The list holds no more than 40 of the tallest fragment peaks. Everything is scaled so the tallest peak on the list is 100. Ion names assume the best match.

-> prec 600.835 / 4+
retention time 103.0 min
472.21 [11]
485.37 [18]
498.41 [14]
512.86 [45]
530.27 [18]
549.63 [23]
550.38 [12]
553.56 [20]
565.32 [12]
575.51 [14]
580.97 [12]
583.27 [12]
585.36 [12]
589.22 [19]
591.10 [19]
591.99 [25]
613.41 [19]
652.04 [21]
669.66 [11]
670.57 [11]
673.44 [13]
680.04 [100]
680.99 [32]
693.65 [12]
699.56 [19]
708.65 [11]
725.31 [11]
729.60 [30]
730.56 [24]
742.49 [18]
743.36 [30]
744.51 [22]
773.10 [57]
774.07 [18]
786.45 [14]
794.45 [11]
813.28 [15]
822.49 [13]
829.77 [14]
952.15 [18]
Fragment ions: 680.04 is y11++, 773.10 is y13++, 512.86 is b11-H2O++, 743.36 is b8, 729.60 is y12++, 652.04 is b13++, 613.41 is y5, 952.15 is b18++, 742.49 is y6, 813.28 is y7, 829.77 is y14++ or b16++, 498.41 is y4, 725.31 is b8-H2O or y6-NH3, 794.45 is b15++
Call: SSELAAALLSVFLERAEDLPLR, 99%
Mods: none
Formula: C107H178N28O34
Calculated monoisotopic mass: 2399.3060 Da
Matched intensity: 49%
Cleavages seen: 9 of 21
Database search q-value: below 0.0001
Source protein: Extended synaptotagmin-1 (Esyt1, Q3U7R1)
Location: 779-800
Species: Mus musculus
Measured neutral mass: 2399.311 Da
Stretches of unproven order: S1-L8, F12-L13, E14-R15, L19-R22

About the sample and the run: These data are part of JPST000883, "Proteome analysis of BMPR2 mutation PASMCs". The sample analysed here came from Mus musculus. Experimental condition: material: pulmonary artery smooth muscle cells; treatment: hypoxia. Proteins were cut into peptides with trypsin. MS used: Orbitrap Fusion ETD. Low-resolution MS/MS; allow 0.5 m/z on fragment masses.